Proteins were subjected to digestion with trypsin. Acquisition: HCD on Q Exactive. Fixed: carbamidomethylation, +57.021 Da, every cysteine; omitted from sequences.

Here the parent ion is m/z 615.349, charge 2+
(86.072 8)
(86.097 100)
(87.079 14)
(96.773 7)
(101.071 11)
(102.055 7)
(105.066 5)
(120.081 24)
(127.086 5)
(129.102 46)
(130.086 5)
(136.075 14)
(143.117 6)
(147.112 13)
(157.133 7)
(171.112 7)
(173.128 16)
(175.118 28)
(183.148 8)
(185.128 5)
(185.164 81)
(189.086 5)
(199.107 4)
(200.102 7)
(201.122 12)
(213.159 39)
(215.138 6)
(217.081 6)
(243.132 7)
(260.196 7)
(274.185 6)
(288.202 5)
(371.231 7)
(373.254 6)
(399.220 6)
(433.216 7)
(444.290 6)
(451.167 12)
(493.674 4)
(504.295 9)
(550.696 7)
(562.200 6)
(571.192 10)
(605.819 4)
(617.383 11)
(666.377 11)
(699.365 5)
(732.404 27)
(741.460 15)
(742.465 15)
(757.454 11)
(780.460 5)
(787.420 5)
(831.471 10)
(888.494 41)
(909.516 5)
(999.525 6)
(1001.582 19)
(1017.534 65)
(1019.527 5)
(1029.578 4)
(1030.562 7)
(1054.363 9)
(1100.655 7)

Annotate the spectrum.
Imm-L/I	86.097
a2	185.164
y9	1017.534
y8	888.494
b2	213.159
y1	175.118
y6	732.404
y5	617.383
y7	831.471
y4	504.295
Imm-E	102.055
IE internal	243.132
y9-H2O	999.525
IE-CO internal	215.138
b4	399.220
y2	274.185
y3	373.254

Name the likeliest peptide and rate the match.
1) VIEGVDLMVVR (confident)